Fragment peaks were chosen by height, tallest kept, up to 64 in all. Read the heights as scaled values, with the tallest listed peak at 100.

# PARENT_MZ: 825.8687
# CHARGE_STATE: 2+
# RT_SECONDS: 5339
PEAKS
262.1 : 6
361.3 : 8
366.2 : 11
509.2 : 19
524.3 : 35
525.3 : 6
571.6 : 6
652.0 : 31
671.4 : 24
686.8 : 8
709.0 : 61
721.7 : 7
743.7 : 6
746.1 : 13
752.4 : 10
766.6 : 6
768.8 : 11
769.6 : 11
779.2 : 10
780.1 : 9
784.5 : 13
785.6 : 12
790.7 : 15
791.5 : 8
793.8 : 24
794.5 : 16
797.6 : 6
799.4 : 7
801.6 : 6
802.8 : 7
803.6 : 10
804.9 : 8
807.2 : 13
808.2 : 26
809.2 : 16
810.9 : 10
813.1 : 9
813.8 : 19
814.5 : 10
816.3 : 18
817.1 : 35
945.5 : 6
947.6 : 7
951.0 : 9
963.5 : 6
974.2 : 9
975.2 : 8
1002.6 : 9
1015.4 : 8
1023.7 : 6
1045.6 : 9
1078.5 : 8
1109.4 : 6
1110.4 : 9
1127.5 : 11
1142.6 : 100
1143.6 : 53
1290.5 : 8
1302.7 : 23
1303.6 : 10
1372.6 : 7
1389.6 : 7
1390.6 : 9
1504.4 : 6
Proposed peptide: FSNC(+57.02)PNM(+15.99)LFYVDK - 99%
Molecular formula: C74H107N17O22S2; Mass error: +0.6 ppm; Bonds covered: 10 of 12; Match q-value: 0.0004; Source protein: Sushi, von Willebrand factor type A, EGF and pentraxin domain-containing protein 1 (A0A8W8JQB4); Taxon: Magallana gigas
Explained peaks:
262.1: y2
361.3: y3
509.2: b4
524.3: y4
525.3: y4 iso1
652.0: y10(2+)
671.4: y5
709.0: y11(2+)
752.4: y12(2+)
784.5: y6
817.1: precursor-18(2+)
963.5: b8-17
1045.6: y8
1109.4: b9-18
1110.4: b9-17
1127.5: b9
1142.6: y9
1143.6: y9 iso1
1290.5: b10
1302.7: y10
1303.6: y10 iso1
1372.6: b11-17
1389.6: b11

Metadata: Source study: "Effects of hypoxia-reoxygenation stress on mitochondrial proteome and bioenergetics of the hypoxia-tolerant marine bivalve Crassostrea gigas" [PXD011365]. In terms of species, the sample is from Magallana gigas. The sample: material: gill mitochondria; extract: phosphoprotein-enriched mitochondrial proteins. For digestion, trypsin was used. Fragmented using CID. Fragments were measured at unit resolution, so match them within 0.5 m/z.